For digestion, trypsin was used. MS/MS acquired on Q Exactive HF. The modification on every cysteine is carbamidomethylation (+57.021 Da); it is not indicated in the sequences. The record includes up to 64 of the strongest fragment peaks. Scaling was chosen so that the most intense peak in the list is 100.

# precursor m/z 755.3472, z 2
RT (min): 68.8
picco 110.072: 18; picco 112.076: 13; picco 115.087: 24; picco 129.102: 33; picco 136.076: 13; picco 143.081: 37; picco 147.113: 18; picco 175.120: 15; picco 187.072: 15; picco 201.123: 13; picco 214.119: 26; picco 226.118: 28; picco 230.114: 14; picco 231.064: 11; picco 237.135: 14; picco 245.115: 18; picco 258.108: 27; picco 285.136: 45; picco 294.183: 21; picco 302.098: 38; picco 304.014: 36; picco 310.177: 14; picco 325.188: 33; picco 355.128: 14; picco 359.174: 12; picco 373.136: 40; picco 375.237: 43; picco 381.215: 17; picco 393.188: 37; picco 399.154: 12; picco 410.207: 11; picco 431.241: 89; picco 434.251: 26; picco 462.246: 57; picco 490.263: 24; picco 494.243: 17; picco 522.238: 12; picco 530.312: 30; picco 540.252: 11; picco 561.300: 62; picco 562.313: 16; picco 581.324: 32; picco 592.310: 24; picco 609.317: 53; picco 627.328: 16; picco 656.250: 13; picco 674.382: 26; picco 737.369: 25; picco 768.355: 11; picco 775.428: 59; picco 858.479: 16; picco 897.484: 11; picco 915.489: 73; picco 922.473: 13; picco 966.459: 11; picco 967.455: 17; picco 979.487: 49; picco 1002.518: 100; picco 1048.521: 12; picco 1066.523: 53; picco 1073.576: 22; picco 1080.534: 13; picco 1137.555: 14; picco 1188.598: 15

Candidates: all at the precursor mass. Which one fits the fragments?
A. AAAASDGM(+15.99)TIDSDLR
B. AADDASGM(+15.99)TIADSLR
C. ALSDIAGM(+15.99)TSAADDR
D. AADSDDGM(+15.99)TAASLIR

B. The b and y ion matches total 6 for A, 13 for B, 1 for C and 3 for D.

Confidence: very strong
Fragment ions: 175.120 -> y1 +R | 375.237 -> y3 +SL | 490.263 -> y4 +D | 561.300 -> y5 +A | 674.382 -> y6 +I | 775.428 -> y7 +T | 922.473 -> y8 +M(+15.99) | 979.487 -> y9 +G | 1066.523 -> y10 +S | 1137.555 -> y11 +A | 143.081 -> b2 +AA | 258.108 -> b3 +D | 373.136 -> b4 +D | 915.489 -> y9-CH4SO | 1002.518 -> y10-CH4SO | 1048.521 -> y10-H2O | 355.128 -> b4-H2O | 115.087 -> a2 | 230.114 -> a3 | 302.098 -> internal-ADD